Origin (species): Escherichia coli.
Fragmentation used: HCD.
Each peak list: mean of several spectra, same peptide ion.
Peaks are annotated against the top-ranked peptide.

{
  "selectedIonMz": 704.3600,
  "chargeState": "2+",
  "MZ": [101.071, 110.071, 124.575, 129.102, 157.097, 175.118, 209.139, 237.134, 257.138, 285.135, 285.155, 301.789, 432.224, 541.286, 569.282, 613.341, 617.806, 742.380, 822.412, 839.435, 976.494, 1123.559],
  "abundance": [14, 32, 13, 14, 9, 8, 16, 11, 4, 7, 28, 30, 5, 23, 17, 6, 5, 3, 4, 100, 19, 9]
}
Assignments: 175.118: y1 +R, 613.341: y5, 742.380: y6 +E, 839.435: y7 +P, 976.494: y8 +H, 1123.559: y9 +F, 157.097: b2 +GV, 285.155: b3 +Q, 432.224: b4 +F, 569.282: b5 +H, 822.412: y7-17, 617.806: y10-17^2, 129.102: a2, 541.286: a5, 257.138: int. FH-28, 285.135: int. FH, 101.071: immonium Q, 110.071: immonium H
Sequences that fit:
  GVQFHPEVTHTR (very strong, 99%)
Modified residues: none | Formula: C62H94N20O18 | Calculated mass: 1406.7055 Da | Matched intensity: 81% | Backbone bonds with an ion: 7 of 11 | Protein: GMP synthase [glutamine-hydrolyzing] (guaA, P04079) | Protein's organism: Escherichia coli | Residues the ladder does not order: G1-V2, V8-T11